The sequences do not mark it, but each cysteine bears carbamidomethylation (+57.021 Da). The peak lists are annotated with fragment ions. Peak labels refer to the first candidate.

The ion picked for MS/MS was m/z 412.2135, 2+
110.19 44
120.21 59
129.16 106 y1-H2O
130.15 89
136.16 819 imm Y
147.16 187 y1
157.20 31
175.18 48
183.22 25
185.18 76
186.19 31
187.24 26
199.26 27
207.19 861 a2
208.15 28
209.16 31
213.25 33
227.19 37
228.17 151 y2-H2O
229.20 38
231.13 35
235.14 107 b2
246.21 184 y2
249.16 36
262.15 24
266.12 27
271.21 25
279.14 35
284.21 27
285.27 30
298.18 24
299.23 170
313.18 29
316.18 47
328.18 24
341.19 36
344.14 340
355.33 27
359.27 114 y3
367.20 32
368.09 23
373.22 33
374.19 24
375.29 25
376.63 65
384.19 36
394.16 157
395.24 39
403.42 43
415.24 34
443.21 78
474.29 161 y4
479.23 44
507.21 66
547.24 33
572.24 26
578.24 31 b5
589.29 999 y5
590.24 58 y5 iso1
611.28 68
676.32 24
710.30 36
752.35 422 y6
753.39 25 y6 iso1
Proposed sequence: AYDDLVK, 99%
PTMs: none | Molecular formula: C37H58N8O13 | Calculated monoisotopic mass: 822.4123 Da | Precursor mass error: +0.1 ppm | Bonds covered: 6 of 6 | Protein: Uncharacterized protein (SPN3US_0243, G5DEY6) | Location: 194-200 | Taxon: Salmonella phage | Neutral mass: 822.412 Da

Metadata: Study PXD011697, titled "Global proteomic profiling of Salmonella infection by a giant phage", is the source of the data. The material is from Salmonella phage SPN3US. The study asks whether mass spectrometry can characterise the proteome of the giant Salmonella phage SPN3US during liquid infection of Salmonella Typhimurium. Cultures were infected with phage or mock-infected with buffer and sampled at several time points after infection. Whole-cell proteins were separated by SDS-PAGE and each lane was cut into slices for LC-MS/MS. Sample details: material: cells; medium: M9CA medium with glucose. The digest was prepared with trypsin. Source instrument: Orbitrap Fusion Lumos. Expect fragment mass errors of up to 0.5 m/z.